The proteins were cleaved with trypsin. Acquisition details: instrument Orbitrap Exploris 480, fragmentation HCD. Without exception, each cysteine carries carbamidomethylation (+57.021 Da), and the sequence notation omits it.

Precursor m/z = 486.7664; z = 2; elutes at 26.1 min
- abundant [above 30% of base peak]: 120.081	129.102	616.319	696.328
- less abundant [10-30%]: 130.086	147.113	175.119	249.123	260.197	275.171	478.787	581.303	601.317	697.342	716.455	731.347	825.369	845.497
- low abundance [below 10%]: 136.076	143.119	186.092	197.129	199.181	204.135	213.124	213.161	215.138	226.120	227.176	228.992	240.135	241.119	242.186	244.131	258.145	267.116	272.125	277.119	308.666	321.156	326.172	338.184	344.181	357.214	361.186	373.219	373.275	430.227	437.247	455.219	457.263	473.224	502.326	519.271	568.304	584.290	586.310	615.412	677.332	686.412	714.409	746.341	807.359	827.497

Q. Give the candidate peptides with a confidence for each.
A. LKDPWTGR (confident, 98%)

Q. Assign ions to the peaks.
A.
175.119,y1
242.186,b2
308.666,y5^2+
357.214,b3
430.227,y7^2+
437.247,b4-NH3
519.271,y4
616.319,y5
731.347,y6